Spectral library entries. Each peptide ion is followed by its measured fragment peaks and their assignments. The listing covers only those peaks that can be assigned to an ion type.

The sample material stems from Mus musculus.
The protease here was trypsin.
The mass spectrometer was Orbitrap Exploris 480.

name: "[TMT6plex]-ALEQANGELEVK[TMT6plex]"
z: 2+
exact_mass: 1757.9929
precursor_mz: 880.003
mz: [1458.79, 1383.73, 1345.70, 1284.66, 1267.63, 1216.67, 1199.64, 1155.62, 1088.62, 1042.54, 1017.58, 1014.54, 913.49, 903.53, 871.49, 871.00, 856.47, 742.44, 717.47, 671.39, 643.40, 604.39, 543.33, 515.34, 475.34, 414.29, 386.30, 376.28, 301.21, 273.21, 230.17]
RelativeIntensity: [13, 15, 14, 37, 10, 17, 10, 23, 28, 48, 26, 14, 15, 24, 22, 13, 25, 27, 31, 52, 15, 25, 64, 16, 42, 36, 14, 62, 57, 25, 100]
ion: ["y11", "b11", "y10", "b10", "b10-NH3", "y9", "y9-NH3", "b9", "y8", "b8", "y7", "a8", "b7", "y6", "parent-NH3++", "parent-H2O++", "b6", "b5", "y4", "b4", "a4", "y3", "b3", "a3", "y2", "b2", "a2", "y1", "b1", "a1", "whole tag"]
Chance of being right: 99%

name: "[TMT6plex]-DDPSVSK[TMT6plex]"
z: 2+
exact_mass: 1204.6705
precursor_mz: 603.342
mz: [861.48, 830.41, 746.46, 743.38, 728.45, 715.38, 649.41, 644.31, 616.31, 594.33, 562.38, 557.28, 463.31, 460.22, 376.28, 345.20, 230.17]
RelativeIntensity: [10, 4, 90, 10, 4, 10, 9, 12, 3, 4, 8, 2, 21, 100, 12, 21, 35]
ion: ["y6", "b6", "y5", "b5", "y5-H2O", "a5", "y4", "b4", "a4", "parent-H2O++", "y3", "b3", "y2", "b2", "y1", "b1", "whole tag"]
Chance of being right: 99%

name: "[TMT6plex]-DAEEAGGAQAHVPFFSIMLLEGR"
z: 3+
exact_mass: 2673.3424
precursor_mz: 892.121
mz: [1408.78, 1309.70, 1266.60, 1238.60, 1129.53, 1101.55, 1065.59, 1058.50, 1030.50, 930.44, 902.45, 859.39, 802.39, 745.36, 723.36, 674.32, 545.28, 392.20, 345.20, 245.13, 232.14, 230.17, 217.13, 120.08, 110.07]
RelativeIntensity: [7, 100, 13, 11, 43, 5, 4, 31, 4, 19, 3, 35, 21, 7, 3, 9, 5, 3, 4, 6, 5, 13, 3, 9, 68]
ion: ["y12", "y11", "b11", "a11", "b10", "a10", "y9", "b9", "a9", "b8", "a8", "b7", "b6", "b5", "b13-NH3++", "b4", "b3", "PFF internal", "b1", "PF internal", "y2", "whole tag", "PF-CO internal", "immonium F", "immonium H"]
Chance of being right: 99%

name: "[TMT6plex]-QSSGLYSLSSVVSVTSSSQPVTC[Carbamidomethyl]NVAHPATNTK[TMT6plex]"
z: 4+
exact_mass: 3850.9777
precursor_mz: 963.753
mz: [2229.11, 1848.95, 1738.92, 1542.79, 1338.71, 1320.69, 1239.64, 1221.63, 1152.61, 1134.59, 1068.60, 1065.57, 1047.56, 997.56, 979.55, 952.50, 934.48, 865.46, 860.50, 763.45, 702.40, 692.41, 671.32, 589.32, 376.28, 270.15, 230.17, 136.08, 110.07]
RelativeIntensity: [10, 14, 56, 13, 9, 15, 14, 41, 17, 13, 20, 27, 34, 23, 8, 57, 57, 44, 100, 8, 46, 9, 7, 10, 9, 8, 15, 22, 12]
ion: ["y19", "y15-H2O", "y14", "y12", "b11", "b11-H2O", "b10", "b10-H2O", "b9", "b9-H2O", "y8", "b8", "b8-H2O", "y7", "y7-H2O", "b7", "b7-H2O", "b6", "y6", "y5", "b5", "y4", "PVTC[Carbamidomethyl]NV internal", "b4", "y1", "PAT internal", "whole tag", "immonium Y", "immonium H"]
Chance of being right: 99%

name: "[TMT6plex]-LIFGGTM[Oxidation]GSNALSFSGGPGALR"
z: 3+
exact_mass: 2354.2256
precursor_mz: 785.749
mz: [1294.67, 1132.60, 1061.58, 1022.57, 965.52, 948.49, 861.46, 818.49, 800.49, 790.50, 717.45, 714.39, 660.43, 627.36, 603.41, 570.34, 513.32, 456.34, 343.25, 230.17, 212.10, 175.12, 120.08]
RelativeIntensity: [51, 8, 47, 10, 10, 100, 47, 51, 57, 13, 30, 47, 26, 23, 25, 13, 7, 39, 21, 47, 8, 24, 35]
ion: ["b11", "y12", "y11", "b8", "b7", "y10", "y9", "b6", "b6-H2O", "a6", "b5", "y8", "b4", "y7", "b3", "y6", "y5", "b2", "b1", "whole tag", "GGP internal", "y1", "immonium F"]
Chance of being right: 99%